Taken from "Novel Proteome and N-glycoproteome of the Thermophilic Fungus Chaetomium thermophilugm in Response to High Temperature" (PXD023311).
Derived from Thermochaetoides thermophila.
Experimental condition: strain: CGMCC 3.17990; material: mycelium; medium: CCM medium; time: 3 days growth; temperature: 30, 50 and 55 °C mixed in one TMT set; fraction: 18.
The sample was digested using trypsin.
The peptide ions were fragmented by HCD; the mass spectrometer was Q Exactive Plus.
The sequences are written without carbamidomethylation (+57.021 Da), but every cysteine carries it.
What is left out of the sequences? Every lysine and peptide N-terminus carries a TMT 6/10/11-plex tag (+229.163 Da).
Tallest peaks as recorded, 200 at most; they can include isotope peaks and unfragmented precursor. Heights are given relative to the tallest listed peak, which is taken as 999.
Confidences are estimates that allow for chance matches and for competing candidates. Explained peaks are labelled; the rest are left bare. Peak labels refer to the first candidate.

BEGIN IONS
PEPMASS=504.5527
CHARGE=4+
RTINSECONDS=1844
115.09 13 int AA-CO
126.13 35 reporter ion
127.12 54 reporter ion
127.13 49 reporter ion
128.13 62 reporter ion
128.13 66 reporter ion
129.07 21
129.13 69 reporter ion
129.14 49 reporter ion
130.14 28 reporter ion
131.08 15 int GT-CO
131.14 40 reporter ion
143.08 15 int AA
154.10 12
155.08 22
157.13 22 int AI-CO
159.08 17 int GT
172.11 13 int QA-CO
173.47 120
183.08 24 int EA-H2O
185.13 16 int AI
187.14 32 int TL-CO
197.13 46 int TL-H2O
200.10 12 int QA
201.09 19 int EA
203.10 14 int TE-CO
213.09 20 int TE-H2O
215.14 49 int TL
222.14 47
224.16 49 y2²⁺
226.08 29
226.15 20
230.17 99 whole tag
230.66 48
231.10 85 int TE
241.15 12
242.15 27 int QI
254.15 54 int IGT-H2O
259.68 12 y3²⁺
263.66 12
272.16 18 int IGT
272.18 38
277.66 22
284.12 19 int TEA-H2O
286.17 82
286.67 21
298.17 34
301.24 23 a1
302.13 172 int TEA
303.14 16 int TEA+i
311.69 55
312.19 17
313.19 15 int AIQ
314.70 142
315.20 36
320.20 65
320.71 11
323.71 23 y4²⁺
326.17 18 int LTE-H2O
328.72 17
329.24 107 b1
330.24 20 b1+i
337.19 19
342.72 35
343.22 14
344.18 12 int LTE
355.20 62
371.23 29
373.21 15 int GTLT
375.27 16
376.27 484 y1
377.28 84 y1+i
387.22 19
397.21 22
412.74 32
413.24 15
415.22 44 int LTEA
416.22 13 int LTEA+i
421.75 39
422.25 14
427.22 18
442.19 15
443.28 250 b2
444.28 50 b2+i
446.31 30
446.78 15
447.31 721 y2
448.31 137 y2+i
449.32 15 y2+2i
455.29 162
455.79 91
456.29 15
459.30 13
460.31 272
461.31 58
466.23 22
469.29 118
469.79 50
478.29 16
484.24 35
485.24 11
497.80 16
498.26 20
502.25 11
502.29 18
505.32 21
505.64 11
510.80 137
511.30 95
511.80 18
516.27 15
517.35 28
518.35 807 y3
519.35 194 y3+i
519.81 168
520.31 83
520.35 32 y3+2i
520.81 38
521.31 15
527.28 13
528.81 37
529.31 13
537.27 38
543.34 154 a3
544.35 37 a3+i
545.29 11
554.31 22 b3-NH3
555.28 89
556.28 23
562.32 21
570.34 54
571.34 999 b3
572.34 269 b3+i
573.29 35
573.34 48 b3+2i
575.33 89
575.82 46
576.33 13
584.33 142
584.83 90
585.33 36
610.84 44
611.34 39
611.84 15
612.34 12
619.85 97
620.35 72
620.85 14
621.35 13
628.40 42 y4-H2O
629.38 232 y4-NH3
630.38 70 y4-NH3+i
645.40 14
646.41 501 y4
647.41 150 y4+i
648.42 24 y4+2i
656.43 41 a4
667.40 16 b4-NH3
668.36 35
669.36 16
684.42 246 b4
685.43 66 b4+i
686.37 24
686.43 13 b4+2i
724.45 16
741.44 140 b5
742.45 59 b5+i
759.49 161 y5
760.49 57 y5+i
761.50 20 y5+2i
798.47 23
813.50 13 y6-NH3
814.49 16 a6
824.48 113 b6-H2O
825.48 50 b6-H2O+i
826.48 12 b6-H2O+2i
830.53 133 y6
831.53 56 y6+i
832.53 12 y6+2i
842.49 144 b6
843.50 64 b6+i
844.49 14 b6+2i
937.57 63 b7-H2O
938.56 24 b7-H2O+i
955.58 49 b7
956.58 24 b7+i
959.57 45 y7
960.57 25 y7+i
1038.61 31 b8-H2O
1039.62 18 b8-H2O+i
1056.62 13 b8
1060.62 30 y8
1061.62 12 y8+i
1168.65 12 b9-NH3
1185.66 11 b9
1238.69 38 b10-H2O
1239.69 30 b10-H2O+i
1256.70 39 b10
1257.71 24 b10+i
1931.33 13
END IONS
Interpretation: VNQIGTLTEAIQAAK - 99%
Calculated mass: 2014.1828 Da; Precursor mass error: -0.6 ppm; Bond coverage: 14 of 14; From protein: Enolase (CTHT_0067300, G0SGR6); Protein positions: 348-362; Taxon: Chaetomium thermophilum; Stretches of unproven order: none